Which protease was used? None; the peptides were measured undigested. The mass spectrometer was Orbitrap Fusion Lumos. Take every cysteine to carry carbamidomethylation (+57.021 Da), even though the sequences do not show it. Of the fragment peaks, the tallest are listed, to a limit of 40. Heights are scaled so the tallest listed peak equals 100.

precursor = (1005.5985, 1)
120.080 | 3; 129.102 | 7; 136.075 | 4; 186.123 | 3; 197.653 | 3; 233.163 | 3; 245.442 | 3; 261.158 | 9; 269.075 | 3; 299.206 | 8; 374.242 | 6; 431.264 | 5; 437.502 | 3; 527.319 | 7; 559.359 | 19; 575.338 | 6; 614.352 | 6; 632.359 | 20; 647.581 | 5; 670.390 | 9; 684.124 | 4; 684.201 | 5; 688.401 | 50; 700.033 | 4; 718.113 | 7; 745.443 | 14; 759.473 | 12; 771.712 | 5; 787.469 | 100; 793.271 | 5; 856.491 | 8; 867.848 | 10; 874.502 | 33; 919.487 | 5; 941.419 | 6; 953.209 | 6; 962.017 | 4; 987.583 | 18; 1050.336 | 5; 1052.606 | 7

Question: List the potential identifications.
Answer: FLLGKEVSL
Reliability: 0.99

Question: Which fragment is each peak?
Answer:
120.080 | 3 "F immonium"; 129.102 | 7 "?"; 136.075 | 4 "?"; 186.123 | 3 "internal GK"; 197.653 | 3 "?"; 233.163 | 3 "a2"; 245.442 | 3 "?"; 261.158 | 9 "b2"; 269.075 | 3 "?"; 299.206 | 8 "internal LGK"; 374.242 | 6 "b3"; 431.264 | 5 "b4"; 437.502 | 3 "?"; 527.319 | 7 "?"; 559.359 | 19 "b5"; 575.338 | 6 "y5"; 614.352 | 6 "y6-18"; 632.359 | 20 "y6"; 647.581 | 5 "?"; 670.390 | 9 "b6-18"; 684.124 | 4 "?"; 684.201 | 5 "?"; 688.401 | 50 "b6"; 700.033 | 4 "?"; 718.113 | 7 "?"; 745.443 | 14 "y7"; 759.473 | 12 "a7"; 771.712 | 5 "?"; 787.469 | 100 "b7"; 793.271 | 5 "?"; 856.491 | 8 "b8-18"; 867.848 | 10 "?"; 874.502 | 33 "b8"; 919.487 | 5 "?"; 941.419 | 6 "?"; 953.209 | 6 "?"; 962.017 | 4 "?"; 987.583 | 18 "precursor-18"; 1050.336 | 5 "?"; 1052.606 | 7 "?"

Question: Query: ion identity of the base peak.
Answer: At m/z 787.469 the ion is b7, which denotes the first 7 residues (FLLGKEV), charge 1+.

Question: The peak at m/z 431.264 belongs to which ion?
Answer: Peak at m/z 431.264, assigned b4: the first 4 residues (FLLG), charge 1+.

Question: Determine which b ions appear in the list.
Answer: b2, b3, b4, b5, b6, b7 and b8.